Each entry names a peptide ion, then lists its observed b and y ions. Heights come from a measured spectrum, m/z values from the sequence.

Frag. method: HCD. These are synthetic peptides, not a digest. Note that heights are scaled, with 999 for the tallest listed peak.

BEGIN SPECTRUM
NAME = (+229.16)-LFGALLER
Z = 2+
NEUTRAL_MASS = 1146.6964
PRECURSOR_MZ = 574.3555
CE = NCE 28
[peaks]
    <peak mz="175.119" i="999"/> <y1>
    <peak mz="304.162" i="40"/> <y2>
    <peak mz="343.254" i="480"/> <b1>
    <peak mz="417.246" i="30"/> <y3>
    <peak mz="490.323" i="120"/> <b2>
    <peak mz="547.344" i="50"/> <b3>
    <peak mz="618.381" i="240"/> <b4>
    <peak mz="658.388" i="210"/> <y6>
    <peak mz="731.465" i="450"/> <b5>
    <peak mz="805.457" i="470"/> <y7>
    <peak mz="844.549" i="340"/> <b6>
    <peak mz="973.592" i="539"/> <b7>
END SPECTRUM

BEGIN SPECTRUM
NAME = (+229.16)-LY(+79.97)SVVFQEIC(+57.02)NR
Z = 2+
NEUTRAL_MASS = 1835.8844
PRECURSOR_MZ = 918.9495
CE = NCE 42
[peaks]
    <peak mz="175.119" i="859"/> <y1>
    <peak mz="289.162" i="290"/> <y2>
    <peak mz="343.254" i="999"/> <b1>
    <peak mz="449.193" i="210"/> <y3>
    <peak mz="562.277" i="470"/> <y4>
    <peak mz="586.284" i="340"/> <b2>
    <peak mz="673.316" i="589"/> <b3>
    <peak mz="691.319" i="150"/> <y5>
    <peak mz="772.384" i="759"/> <b4>
    <peak mz="819.378" i="150"/> <y6>
    <peak mz="871.453" i="809"/> <b5>
    <peak mz="966.446" i="290"/> <y7>
    <peak mz="1018.521" i="210"/> <b6>
    <peak mz="1065.515" i="210"/> <y8>
    <peak mz="1146.580" i="110"/> <b7>
    <peak mz="1164.583" i="110"/> <y9>
    <peak mz="1251.615" i="140"/> <y10>
    <peak mz="1275.622" i="100"/> <b8>
END SPECTRUM

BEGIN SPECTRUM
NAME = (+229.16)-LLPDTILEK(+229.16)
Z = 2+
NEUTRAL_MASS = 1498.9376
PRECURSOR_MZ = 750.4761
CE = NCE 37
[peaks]
    <peak mz="343.254" i="999"/> <b1>
    <peak mz="376.276" i="340"/> <y1>
    <peak mz="456.338" i="799"/> <b2>
    <peak mz="505.318" i="230"/> <y2>
    <peak mz="522.811" i="20"/> <y7++>
    <peak mz="579.353" i="20"/> <y8++>
    <peak mz="618.402" i="290"/> <y3>
    <peak mz="668.418" i="250"/> <b4>
    <peak mz="731.486" i="90"/> <y4>
    <peak mz="769.466" i="110"/> <b5>
    <peak mz="832.534" i="280"/> <y5>
    <peak mz="882.550" i="110"/> <b6>
    <peak mz="947.561" i="70"/> <y6>
    <peak mz="995.634" i="70"/> <b7>
    <peak mz="1044.614" i="809"/> <y7>
    <peak mz="1124.676" i="70"/> <b8>
    <peak mz="1157.698" i="180"/> <y8>
END SPECTRUM

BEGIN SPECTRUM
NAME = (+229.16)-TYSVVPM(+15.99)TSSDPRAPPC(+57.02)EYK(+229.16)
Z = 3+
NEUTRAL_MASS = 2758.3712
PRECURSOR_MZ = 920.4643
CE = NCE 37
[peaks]
    <peak mz="331.218" i="30"/> <b1>
    <peak mz="376.276" i="40"/> <y1>
    <peak mz="463.236" i="10"/> <y5++>
    <peak mz="494.281" i="30"/> <b2>
    <peak mz="511.763" i="70"/> <y6++>
    <peak mz="539.339" i="30"/> <y2>
    <peak mz="581.313" i="80"/> <b3>
    <peak mz="673.858" i="999"/> <y9++>
    <peak mz="680.382" i="160"/> <b4>
    <peak mz="779.450" i="200"/> <b5>
    <peak mz="818.404" i="10"/> <y12++>
    <peak mz="925.465" i="30"/> <y5>
    <peak mz="1022.518" i="60"/> <y6>
    <peak mz="1093.555" i="20"/> <y7>
    <peak mz="1346.709" i="20"/> <y9>
END SPECTRUM

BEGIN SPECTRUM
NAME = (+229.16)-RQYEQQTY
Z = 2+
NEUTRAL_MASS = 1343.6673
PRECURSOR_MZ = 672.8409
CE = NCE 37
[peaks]
    <peak mz="182.081" i="400"/> <y1>
    <peak mz="283.129" i="290"/> <y2>
    <peak mz="386.271" i="160"/> <b1>
    <peak mz="403.722" i="549"/> <b4++>
    <peak mz="411.187" i="20"/> <y3>
    <peak mz="467.751" i="689"/> <b5++>
    <peak mz="514.330" i="50"/> <b2>
    <peak mz="531.780" i="999"/> <b6++>
    <peak mz="582.304" i="310"/> <b7++>
    <peak mz="677.393" i="90"/> <b3>
    <peak mz="806.436" i="490"/> <b4>
    <peak mz="934.494" i="420"/> <b5>
    <peak mz="1062.553" i="180"/> <b6>
    <peak mz="1163.601" i="20"/> <b7>
END SPECTRUM